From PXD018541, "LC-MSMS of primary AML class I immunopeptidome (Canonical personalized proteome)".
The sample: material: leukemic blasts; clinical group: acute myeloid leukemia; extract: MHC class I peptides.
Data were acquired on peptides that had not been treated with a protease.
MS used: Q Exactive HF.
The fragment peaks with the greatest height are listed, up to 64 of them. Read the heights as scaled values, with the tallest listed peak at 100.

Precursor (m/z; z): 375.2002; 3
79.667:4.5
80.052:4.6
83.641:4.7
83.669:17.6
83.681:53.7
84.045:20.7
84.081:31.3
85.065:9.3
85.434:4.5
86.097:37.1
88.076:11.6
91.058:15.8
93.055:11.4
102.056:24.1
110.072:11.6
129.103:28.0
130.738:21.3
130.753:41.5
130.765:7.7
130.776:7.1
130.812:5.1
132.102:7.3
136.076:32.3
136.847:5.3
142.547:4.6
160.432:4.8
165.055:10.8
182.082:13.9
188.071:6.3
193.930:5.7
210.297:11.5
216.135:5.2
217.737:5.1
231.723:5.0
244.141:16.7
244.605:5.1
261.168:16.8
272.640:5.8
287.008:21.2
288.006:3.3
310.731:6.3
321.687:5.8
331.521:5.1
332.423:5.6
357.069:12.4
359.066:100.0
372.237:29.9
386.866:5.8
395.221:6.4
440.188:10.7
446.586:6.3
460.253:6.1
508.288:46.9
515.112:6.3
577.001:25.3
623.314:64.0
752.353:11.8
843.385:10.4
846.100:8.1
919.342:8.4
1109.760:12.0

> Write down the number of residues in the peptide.
Residue count: 9.

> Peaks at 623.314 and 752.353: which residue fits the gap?
The match is glutamate (E): gap 129.039, residue mass 129.043.

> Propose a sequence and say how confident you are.
RSKEDGRLY, probability 99%

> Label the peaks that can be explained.
  182.082 y1+
  508.288 y4+
  623.314 y5+
  752.353 y6+
  244.141 b2+
  372.237 b3+
  84.045 immonium E-H2O
  84.081 immonium K-NH3
  86.097 immonium L/I
  102.056 immonium E
  136.076 immonium Y

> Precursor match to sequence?
The m/z should be 375.2000 in theory, so the error is +0.5 ppm.

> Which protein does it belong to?
Membrane-associated tyrosine- and threonine-specific cdc2-inhibitory kinase (PKMYT1, Q99640), residues 128 to 136.

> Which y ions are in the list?
y1, y4, y5 and y6.

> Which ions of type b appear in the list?
b2 and b3.